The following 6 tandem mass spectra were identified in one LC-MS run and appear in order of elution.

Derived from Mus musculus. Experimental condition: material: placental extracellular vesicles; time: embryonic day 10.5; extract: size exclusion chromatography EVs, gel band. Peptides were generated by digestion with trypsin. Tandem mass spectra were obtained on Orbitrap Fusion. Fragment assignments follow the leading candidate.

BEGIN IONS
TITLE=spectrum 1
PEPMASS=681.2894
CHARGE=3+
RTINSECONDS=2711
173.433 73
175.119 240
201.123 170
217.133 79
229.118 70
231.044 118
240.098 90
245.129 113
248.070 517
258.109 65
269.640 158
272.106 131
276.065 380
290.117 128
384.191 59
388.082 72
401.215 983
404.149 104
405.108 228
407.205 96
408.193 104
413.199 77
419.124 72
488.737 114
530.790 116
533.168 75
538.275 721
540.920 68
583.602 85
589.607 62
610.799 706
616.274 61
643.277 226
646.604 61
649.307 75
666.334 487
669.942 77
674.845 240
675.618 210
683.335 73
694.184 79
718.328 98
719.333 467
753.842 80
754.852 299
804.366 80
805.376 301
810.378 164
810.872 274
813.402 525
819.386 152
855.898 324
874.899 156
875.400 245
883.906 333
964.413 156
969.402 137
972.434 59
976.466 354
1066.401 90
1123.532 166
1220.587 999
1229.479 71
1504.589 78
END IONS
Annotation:
175.119	y(1)
401.215	y(3)
538.275	y(4)
269.640	y(4)++
666.334	y(5)
813.402	y(6)
407.205	y(6)++
976.466	y(7)
488.737	y(7)++
1123.532	y(8)
1220.587	y(9)
610.799	y(9)++
674.845	y(10)++
819.386	y(12)++
883.906	y(13)++
589.607	y(13)+++
964.413	y(14)++
643.277	y(14)+++
276.065	b(2)
405.108	b(3)
533.168	b(4)
694.184	b(5)
1066.401	b(8)
1504.589	b(11)
384.191	y(3)-NH3
649.307	y(5)-NH3
810.378	y(12)-H2O++
810.872	y(12)-NH3++
874.899	y(13)-H2O++
388.082	b(3)-NH3
248.070	a(2)
675.618	precursor-NH3+++
217.133	internal-PF-CO
240.098	internal-EQ-H2O
245.129	internal-PF
258.109	internal-EQ
290.117	internal-C[+58.0055]K
408.193	internal-PFY
413.199	internal-FQH
419.124	internal-C[+58.0055]EQ
875.400	y(13)-H2O++ M+1
Shortlist:
1. NC[+58.0055]EQC[+58.0055]KPFYFQHPER (probable, 90%)

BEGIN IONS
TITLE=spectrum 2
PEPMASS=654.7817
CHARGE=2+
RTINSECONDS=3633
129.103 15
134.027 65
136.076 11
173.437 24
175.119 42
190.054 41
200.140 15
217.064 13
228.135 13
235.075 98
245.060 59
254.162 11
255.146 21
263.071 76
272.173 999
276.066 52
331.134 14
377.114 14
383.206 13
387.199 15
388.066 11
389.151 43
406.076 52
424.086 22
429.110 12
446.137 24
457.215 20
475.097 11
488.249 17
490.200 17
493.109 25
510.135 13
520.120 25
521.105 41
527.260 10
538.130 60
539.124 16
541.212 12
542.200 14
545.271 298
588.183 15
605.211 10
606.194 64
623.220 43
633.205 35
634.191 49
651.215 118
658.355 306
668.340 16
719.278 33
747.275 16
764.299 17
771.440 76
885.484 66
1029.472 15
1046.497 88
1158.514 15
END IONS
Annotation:
175.119	y(1)
272.173	y(2)
387.199	y(3)
488.249	y(4)
545.271	y(5)
658.355	y(6)
771.440	y(7)
885.484	y(8)
1046.497	y(9)
263.071	b(2)
424.086	b(3)
538.130	b(4)
651.215	b(5)
764.299	b(6)
254.162	y(2)-H2O
255.146	y(2)-NH3
527.260	y(5)-H2O
1029.472	y(9)-NH3
245.060	b(2)-H2O
406.076	b(3)-H2O
520.120	b(4)-H2O
521.105	b(4)-NH3
633.205	b(5)-H2O
634.191	b(5)-NH3
747.275	b(6)-NH3
134.027	a(1)
235.075	a(2)
510.135	a(4)
623.220	a(5)
200.140	internal-NL-CO
228.135	internal-NL
276.066	internal-C[+58.0055]N
377.114	internal-TC[+58.0055]N
389.151	internal-C[+58.0055]NL
490.200	internal-TC[+58.0055]NL
Shortlist:
1. C[+58.0055]TC[+58.0055]NLLGTDPR (probable, 90%)

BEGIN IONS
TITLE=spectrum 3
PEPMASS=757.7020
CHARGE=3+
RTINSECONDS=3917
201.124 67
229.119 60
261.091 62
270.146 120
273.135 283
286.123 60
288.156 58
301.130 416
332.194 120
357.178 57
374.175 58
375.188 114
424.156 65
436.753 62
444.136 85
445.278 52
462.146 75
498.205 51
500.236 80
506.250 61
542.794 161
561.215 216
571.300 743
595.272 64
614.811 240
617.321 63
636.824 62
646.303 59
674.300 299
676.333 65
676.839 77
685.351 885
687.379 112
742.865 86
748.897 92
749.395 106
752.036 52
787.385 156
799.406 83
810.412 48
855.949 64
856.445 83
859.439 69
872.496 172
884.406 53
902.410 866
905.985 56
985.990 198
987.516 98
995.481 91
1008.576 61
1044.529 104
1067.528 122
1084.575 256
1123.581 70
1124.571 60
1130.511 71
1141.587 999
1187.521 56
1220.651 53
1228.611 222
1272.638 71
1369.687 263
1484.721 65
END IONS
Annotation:
332.194	y(3)
445.278	y(4)
687.379	y(6)
872.496	y(8)
436.753	y(8)++
987.516	y(9)
1084.575	y(10)
542.794	y(10)++
571.300	y(11)++
1272.638	y(12)
636.824	y(12)++
1369.687	y(13)
685.351	y(13)++
1484.721	y(14)
742.865	y(14)++
799.406	y(15)++
855.949	y(16)++
985.990	y(18)++
1067.528	y(19)++
301.130	b(2)
462.146	b(3)
561.215	b(4)
674.300	b(5)
787.385	b(6)
902.410	b(7)
500.236	b(8)++
1130.511	b(9)
1187.521	b(10)
1123.581	y(11)-H2O
1124.571	y(11)-NH3
676.839	y(13)-NH3++
444.136	b(3)-H2O
884.406	b(7)-H2O
273.135	a(2)
646.303	a(5)
752.036	precursor-NH3+++
201.124	internal-LD-CO
229.119	internal-LD
261.091	internal-C[+58.0055]V
286.123	internal-PMG
374.175	internal-C[+58.0055]VI
424.156	internal-YC[+58.0055]V
498.205	internal-PMGPD
856.445	y(16)++ M+1
Shortlist:
1. HYC[+58.0055]VILDPMGPDGKNQLGQK (probable, 90%)

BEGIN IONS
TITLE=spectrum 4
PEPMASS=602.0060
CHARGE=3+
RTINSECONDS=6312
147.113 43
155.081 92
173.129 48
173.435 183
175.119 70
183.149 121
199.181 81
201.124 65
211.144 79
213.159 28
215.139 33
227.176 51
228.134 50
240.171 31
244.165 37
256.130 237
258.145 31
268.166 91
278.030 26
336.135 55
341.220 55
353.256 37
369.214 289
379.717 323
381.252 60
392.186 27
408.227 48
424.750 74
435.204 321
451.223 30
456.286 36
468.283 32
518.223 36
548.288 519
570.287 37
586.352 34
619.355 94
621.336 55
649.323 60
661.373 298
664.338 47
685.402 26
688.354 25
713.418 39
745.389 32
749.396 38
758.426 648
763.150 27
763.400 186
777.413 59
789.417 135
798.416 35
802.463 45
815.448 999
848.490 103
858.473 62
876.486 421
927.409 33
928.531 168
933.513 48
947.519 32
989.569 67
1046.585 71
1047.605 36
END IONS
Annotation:
175.119	y(1)
336.135	y(2)
435.204	y(3)
548.288	y(4)
661.373	y(5)
758.426	y(6)
379.717	y(6)++
815.448	y(7)
408.227	y(7)++
928.531	y(8)
456.286	b(4)
763.400	b(7)
876.486	b(8)
989.569	b(9)
1046.585	b(10)
798.416	y(7)-NH3
211.144	b(2)-NH3
745.389	b(7)-H2O
858.473	b(8)-H2O
848.490	a(8)
155.081	internal-GP
199.181	internal-LI-CO
213.159	internal-IV
227.176	internal-LI
258.145	internal-SGL
268.166	internal-IGP
341.220	internal-GLIG
381.252	internal-LIGP
392.186	internal-DLY
1047.605	b(10) M+1
Shortlist:
1. VKDLYSGLIGPLIVC[+58.0055]R (probable, 90%)

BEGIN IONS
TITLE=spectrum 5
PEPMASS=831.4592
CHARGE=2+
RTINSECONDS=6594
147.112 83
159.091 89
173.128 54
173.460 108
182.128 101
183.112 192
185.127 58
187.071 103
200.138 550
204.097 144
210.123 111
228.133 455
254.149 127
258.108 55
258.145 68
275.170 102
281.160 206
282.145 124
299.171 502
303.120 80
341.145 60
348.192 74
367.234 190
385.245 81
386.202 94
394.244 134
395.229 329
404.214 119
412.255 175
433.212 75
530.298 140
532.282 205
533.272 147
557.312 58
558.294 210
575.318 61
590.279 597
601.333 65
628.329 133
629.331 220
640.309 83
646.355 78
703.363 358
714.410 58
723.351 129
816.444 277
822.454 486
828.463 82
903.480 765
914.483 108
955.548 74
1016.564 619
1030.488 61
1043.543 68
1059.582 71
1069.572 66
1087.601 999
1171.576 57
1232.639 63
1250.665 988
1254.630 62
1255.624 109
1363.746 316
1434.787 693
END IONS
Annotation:
147.112	y(1)
275.170	y(2)
404.214	y(3)
590.279	y(5)
703.363	y(6)
816.444	y(7)
903.480	y(8)
1016.564	y(9)
1087.601	y(10)
1250.665	y(11)
1363.746	y(12)
1434.787	y(13)
228.133	b(2)
299.171	b(3)
412.255	b(4)
575.318	b(5)
646.355	b(6)
258.145	y(2)-NH3
386.202	y(3)-H2O
210.123	b(2)-H2O
281.160	b(3)-H2O
282.145	b(3)-NH3
394.244	b(4)-H2O
395.229	b(4)-NH3
557.312	b(5)-H2O
558.294	b(5)-NH3
629.331	b(6)-NH3
828.463	b(8)-H2O
200.138	a(2)
822.454	precursor-H2O++
185.127	internal-AL
187.071	internal-GE
258.108	internal-EQ
348.192	internal-ALY
385.245	internal-ALSL
Shortlist:
1. QVALYALSLLGEEQK (confident, 99%)
Chemical formula: C75H124N18O24
Matched intensity: 78%
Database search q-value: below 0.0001

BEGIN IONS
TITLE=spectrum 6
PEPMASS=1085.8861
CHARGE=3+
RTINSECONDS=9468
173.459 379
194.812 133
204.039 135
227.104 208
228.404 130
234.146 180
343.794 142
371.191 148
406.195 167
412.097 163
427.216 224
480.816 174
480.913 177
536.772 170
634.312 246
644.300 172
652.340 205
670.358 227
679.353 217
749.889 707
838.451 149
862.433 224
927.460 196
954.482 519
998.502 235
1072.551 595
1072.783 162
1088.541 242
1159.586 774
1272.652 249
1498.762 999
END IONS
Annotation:
234.146	y(2)
406.195	y(4)
634.312	y(6)
862.433	y(8)
1072.551	y(10)
536.772	y(10)++
1159.586	y(11)
1272.652	y(12)
1498.762	y(14)
749.889	y(14)++
954.482	y(19)++
670.358	b(6)
652.340	b(6)-H2O
227.104	internal-PE
371.191	internal-SSPV
427.216	internal-PEIS
679.353	internal-PLSFFS
Shortlist:
1. WLSSPVPLSFFSPSGPAPEISPLEVLDGDSK (probable, 90%)
Chemical formula: C151H227N33O47
Matched intensity: 70%
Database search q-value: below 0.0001